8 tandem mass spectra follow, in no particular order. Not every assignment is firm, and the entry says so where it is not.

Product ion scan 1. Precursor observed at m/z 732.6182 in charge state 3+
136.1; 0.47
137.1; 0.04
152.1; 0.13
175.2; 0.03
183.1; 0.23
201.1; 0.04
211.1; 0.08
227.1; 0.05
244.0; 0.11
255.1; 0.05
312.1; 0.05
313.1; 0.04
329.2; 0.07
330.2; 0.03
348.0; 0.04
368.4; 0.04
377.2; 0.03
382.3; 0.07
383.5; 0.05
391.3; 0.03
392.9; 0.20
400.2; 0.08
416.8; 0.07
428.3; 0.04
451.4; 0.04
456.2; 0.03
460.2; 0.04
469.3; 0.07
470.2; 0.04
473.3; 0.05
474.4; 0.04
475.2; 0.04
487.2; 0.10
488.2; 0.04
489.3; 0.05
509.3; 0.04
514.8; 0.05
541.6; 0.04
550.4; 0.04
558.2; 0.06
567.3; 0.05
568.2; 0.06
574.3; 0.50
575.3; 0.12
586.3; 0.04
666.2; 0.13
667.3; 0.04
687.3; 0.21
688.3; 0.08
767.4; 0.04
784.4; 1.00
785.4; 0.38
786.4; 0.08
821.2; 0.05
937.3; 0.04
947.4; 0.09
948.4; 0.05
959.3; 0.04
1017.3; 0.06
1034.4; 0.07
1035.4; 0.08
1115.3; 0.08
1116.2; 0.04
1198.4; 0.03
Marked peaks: y1 = 175.2, y3 = 329.2, y5 = 487.2, y6 = 574.3, y7 = 687.3, y8 = 784.4, y9 = 947.4, y10 = 1034.4, b2 = 244.0, b7 = 821.2, y2-NH3 = 255.1, y3-NH3 = 312.1, y5-H2O = 469.3, y8-NH3 = 767.4, b2-NH3 = 227.1, b6-H3PO4 = 666.2, b9-H3PO4^2 = 489.3, y8^2 or b3-H2O = 392.9, imm Y = 136.1, y5 isotope = 488.2, y6 isotope = 575.3, b6-H3PO4 isotope = 667.3, y8 isotope = 785.4, y9 isotope = 948.4
Best hit: SRS(ph)SS(ph)VGS(ph)SSSYPISSAGPR
Confidence in the match: 0.40
Runners-up: SRSS(ph)S(ph)VGS(ph)SSSYPISSAGPR (0.25); S(ph)RSSS(ph)VGSS(ph)SSYPISSAGPR (0.05); S(ph)RSS(ph)SVGS(ph)SSSYPISSAGPR (0.05); none of these (0.25)
The site of the modification is ambiguous.

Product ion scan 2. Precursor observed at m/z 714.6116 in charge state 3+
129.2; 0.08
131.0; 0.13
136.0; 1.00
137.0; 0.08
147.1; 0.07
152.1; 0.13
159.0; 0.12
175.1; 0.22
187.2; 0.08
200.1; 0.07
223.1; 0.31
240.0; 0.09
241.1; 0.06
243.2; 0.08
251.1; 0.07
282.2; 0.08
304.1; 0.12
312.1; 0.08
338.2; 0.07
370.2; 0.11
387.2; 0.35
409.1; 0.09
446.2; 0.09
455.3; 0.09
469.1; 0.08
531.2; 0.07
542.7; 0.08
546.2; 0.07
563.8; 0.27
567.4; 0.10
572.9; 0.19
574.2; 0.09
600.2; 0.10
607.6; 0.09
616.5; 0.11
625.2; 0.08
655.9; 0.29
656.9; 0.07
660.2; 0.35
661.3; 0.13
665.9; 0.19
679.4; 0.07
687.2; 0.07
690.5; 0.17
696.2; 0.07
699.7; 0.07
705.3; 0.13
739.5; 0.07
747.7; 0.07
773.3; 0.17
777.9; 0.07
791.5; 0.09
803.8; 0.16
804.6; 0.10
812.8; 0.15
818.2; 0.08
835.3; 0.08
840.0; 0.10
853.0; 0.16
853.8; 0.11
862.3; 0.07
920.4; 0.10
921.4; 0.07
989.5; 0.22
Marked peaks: y1 = 175.1, y3 = 387.2, y6 = 660.2, y7 = 773.3, y8 = 920.4, b2 = 159.0, b4 = 409.1, b6 = 567.4, y3-NH3 = 370.2, y10-H3PO4^2 = 563.8, y13-H3PO4^2 = 739.5, b3-H2O = 304.1, a2 = 131.0, y16^3 or y11-H3PO4^2 = 607.6, imm Y = 136.0, y6 isotope = 661.3, y8 isotope = 921.4
Best hit: ASYSGTS(ph)PSHS(ph)FISGEPDR
Confidence in the match: 0.60
Runners-up: ASYSGTSPS(ph)HS(ph)FISGEPDR (0.30)
The site of the modification is ambiguous.
Source protein: Pleckstrin homology-like domain family B member 2 (Phldb2, Q8K1N2)

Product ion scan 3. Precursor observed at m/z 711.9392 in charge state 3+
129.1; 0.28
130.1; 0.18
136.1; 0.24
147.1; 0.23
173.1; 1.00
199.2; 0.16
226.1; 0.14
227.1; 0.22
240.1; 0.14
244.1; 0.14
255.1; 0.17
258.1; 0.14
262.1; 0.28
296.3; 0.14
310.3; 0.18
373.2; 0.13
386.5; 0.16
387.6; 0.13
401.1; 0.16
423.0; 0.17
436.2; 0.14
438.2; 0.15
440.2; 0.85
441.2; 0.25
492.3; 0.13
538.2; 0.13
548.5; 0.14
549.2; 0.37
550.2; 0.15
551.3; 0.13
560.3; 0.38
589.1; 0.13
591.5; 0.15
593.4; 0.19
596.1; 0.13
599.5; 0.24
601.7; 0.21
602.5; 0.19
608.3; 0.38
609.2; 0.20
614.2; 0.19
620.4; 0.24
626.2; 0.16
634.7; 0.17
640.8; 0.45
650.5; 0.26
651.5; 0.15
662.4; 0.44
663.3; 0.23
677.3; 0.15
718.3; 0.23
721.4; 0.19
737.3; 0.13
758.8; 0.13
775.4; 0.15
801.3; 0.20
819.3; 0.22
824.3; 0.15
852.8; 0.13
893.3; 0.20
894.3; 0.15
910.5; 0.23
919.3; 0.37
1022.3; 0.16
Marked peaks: none
Best hit: no peptide assigned

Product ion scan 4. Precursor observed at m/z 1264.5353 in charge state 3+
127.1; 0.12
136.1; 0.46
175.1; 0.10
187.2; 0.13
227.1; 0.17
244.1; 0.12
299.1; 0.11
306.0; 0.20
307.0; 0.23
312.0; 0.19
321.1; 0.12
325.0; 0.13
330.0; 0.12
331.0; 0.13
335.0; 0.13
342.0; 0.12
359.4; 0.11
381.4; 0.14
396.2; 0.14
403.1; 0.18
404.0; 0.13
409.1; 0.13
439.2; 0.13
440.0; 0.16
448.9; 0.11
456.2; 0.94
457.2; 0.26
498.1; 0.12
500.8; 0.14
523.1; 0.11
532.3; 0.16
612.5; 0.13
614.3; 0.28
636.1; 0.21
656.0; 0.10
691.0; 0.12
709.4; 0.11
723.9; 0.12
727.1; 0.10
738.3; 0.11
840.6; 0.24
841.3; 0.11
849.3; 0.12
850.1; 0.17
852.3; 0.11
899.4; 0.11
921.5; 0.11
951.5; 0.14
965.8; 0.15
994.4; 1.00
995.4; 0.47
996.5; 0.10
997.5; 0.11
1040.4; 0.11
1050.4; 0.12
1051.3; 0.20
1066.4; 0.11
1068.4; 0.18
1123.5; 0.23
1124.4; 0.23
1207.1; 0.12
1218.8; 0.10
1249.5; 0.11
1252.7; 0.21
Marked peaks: none
Best hit: none found

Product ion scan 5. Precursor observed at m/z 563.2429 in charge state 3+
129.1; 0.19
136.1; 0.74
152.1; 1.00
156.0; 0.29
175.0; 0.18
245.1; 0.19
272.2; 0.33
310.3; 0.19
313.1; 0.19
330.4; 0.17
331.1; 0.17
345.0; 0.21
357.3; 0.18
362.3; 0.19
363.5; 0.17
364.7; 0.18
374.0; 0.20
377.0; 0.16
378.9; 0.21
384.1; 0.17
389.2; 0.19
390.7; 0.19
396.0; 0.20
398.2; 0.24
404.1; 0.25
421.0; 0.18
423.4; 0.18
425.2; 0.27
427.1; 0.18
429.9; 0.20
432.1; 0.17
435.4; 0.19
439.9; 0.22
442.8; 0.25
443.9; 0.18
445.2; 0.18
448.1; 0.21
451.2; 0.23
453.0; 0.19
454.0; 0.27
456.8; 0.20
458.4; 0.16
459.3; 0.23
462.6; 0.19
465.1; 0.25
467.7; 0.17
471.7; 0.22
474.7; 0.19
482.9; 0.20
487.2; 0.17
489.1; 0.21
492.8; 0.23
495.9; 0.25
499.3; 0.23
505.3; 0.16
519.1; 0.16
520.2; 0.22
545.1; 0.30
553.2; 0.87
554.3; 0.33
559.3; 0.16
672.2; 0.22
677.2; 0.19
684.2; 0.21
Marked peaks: y1 = 175.0, y3 = 425.2, y5 = 553.2, y6 = 684.2, b7^2 = 362.3, imm Y = 136.1, y5 isotope = 554.3
Best hit: KYSGSSLS(ph)NMGAYSR
Confidence in the match: 0.35
Runners-up: KYSGSS(ph)LSNMGAYSR (0.20); KYS(ph)GSSLSNMGAYSR (0.20); KYSGS(ph)SLSNMGAYSR (0.15)
The site of the modification is ambiguous.
Source protein: Pleckstrin homology-like domain family B member 2 (Phldb2, Q8K1N2)

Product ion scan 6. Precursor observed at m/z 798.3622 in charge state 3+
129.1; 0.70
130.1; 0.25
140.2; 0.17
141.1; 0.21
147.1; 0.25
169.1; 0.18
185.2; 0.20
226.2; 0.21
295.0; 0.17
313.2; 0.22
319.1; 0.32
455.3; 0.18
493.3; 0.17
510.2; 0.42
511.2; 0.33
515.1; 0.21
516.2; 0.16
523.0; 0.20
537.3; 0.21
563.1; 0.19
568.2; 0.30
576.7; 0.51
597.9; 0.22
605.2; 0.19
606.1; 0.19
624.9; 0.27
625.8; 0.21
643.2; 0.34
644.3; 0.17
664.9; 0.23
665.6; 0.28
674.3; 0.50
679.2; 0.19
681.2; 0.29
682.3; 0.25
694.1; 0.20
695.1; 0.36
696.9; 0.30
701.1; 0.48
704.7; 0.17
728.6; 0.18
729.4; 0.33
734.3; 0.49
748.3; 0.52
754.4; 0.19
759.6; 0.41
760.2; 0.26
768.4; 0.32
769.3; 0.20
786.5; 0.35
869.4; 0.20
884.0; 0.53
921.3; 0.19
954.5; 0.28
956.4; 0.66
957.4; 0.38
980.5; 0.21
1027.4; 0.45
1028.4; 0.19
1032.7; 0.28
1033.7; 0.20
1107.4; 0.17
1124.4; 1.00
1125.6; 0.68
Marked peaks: none
Best hit: no reliable match

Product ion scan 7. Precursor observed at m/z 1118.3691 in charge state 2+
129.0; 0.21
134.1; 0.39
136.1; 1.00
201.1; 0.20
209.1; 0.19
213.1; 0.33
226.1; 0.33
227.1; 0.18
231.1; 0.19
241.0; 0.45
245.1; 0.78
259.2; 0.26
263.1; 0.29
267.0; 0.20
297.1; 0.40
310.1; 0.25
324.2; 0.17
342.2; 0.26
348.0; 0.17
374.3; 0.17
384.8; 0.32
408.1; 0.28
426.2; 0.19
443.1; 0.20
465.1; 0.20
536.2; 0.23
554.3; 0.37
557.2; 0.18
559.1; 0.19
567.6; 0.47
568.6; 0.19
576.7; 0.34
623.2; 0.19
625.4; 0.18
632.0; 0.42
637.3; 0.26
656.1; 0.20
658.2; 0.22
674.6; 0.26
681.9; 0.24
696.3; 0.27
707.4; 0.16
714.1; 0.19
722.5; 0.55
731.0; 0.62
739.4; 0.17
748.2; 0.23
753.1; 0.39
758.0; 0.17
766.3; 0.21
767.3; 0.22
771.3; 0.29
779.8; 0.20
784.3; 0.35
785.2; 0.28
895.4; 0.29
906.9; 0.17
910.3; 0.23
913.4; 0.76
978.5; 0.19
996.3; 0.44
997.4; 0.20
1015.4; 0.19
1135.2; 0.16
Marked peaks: none
Best hit: no confident match

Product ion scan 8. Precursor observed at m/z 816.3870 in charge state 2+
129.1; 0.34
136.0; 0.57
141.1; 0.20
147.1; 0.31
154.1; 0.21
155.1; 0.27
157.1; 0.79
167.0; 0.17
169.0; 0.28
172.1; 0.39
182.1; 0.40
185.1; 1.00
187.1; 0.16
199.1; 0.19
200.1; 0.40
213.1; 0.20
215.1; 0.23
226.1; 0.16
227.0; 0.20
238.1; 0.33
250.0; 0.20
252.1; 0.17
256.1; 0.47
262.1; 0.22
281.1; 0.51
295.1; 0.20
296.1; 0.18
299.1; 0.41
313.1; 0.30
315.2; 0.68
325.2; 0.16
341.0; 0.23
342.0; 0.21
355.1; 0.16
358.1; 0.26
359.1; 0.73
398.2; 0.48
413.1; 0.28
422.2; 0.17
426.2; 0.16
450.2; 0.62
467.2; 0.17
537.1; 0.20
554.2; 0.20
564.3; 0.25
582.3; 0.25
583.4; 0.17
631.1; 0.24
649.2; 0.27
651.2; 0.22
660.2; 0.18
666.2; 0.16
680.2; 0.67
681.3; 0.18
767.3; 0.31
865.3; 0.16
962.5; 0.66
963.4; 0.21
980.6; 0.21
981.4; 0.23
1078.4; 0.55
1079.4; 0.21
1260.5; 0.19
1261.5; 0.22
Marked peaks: y1 = 147.1, y3 = 315.2, y6 = 680.2, y9 = 981.4, y10 = 1078.4, b2 = 185.1, b3 = 256.1, b6 = 554.2, b7 = 651.2, b9 = 865.3, y1-H2O = 129.1, y2-H2O = 200.1, y4-H3PO4 = 398.2, y6-H3PO4 = 582.3, y10-H3PO4 = 980.6, y12-H2O = 1261.5, b2-H2O = 167.0, b3-H2O = 238.1, b5-H2O = 422.2, a2 = 157.1, a4 = 325.2, y6 isotope = 681.3, y10 isotope = 1079.4
Best hit: SPAPSNPTLSPST(ph)PAK
Confidence in the match: 0.70
Runners-up: SPAPSNPTLSPS(ph)TPAK (0.25)
The site of the modification is ambiguous.
Source protein: Myb-binding protein 1A (Mybbp1a, Q7TPV4)

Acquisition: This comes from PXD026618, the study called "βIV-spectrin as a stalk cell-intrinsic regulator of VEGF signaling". Derived from Mus musculus. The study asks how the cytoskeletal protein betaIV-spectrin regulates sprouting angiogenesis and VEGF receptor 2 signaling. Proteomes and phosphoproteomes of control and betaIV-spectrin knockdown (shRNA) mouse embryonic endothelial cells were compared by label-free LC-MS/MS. What were the spectra measured on? Orbitrap Fusion Lumos. Expect fragment mass errors of up to 0.5 m/z.